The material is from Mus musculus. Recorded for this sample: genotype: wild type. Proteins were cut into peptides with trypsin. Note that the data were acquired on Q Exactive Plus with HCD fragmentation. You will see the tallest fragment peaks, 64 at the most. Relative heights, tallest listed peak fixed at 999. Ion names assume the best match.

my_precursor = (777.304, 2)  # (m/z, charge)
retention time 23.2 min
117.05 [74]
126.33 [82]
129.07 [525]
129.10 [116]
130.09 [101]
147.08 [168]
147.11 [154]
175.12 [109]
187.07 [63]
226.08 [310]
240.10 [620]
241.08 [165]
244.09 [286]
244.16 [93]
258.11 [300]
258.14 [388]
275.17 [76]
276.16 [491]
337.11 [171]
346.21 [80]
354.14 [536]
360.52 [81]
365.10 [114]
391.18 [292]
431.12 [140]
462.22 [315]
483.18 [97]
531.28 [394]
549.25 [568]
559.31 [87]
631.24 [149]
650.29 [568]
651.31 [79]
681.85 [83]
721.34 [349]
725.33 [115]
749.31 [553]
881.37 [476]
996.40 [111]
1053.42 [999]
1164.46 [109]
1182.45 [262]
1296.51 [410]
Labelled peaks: 147.11 = y(1) +K; 276.16 = y(2) +E; 391.18 = y(3) +N(deam); 462.22 = y(4) +A; 549.25 = y(5) +S; 650.29 = y(6) +T; 721.34 = y(7) +A; 881.37 = y(8) +C(cam); 996.40 = y(9) +D; 1053.42 = y(10) +G; 1182.45 = y(11) +E; 1296.51 = y(12) +N; 258.11 = b(2) +EQ; 129.10 = y(1)-18; 130.09 = y(1)-17; 258.14 = y(2)-18; 240.10 = b(2)-18; 241.08 = b(2)-17; 354.14 = b(3)-18; 483.18 = b(4)-18; 187.07 = int(EG); 226.08 = int(NE-18); 244.09 = int(NE)
Best hit: EQNEGDC(cam)ATSAN(deam)EK (prob. 0.99)
Modified residues: carbamidomethylation on C7 and deamidation on N12; Intensity explained: 71%; Bond coverage: 12 of 13; Source protein: Large ribosomal subunit protein uL10m (Mrpl10, Q3TBW2); Residues: 239-252; Species: Mus musculus; Measured neutral mass: 1552.593 Da